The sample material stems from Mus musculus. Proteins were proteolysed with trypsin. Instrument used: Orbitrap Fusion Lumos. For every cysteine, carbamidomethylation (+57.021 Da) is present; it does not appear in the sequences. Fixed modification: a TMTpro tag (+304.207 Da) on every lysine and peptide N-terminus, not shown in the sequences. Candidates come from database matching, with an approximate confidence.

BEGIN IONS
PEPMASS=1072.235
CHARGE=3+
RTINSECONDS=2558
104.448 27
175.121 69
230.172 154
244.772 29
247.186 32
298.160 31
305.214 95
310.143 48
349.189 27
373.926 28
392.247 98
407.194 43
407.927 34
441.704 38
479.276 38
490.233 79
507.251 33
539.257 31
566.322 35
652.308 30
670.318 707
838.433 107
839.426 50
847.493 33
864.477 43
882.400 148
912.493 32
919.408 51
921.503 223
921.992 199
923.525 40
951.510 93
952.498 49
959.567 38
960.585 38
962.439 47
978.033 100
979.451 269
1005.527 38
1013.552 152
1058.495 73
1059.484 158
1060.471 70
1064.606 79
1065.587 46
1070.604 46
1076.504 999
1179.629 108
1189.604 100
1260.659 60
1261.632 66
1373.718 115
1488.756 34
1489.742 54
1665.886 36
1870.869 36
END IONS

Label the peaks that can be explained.
y1 at 175.121, intact tag at 305.214, int. PPD at 310.143, y3 at 349.189, b1 at 392.247, int. PPPD at 407.194, y8²⁺ at 441.704, b2 at 479.276, y9²⁺ at 490.233, y5 at 507.251, b3 at 566.322, y6-H2O at 652.308, y6 at 670.318, b6 at 838.433, y8 at 882.400, b12-H2O²⁺ at 912.493, b12²⁺ at 921.503, b7 at 951.510, y9-NH3 at 962.439, b13²⁺ at 978.033, y9 at 979.451, b14²⁺ at 1013.552, y10-H2O at 1058.495, y10-NH3 at 1059.484, b8 at 1064.606, y10 at 1076.504, b9 at 1179.629, y11 at 1189.604, y13 at 1373.718, y14 at 1488.756

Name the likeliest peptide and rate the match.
{"SSSTGNLLDKDDLALPPPDYGTSSR": "99%"}

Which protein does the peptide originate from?
BAR/IMD domain-containing adapter protein 2 (Baiap2, Q8BKX1), residues 453 to 477.

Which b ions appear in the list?
b1, b2, b3, b6, b7, b8, b9, b12, b13 and b14.

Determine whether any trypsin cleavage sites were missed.
1, on the C-terminal side of K10.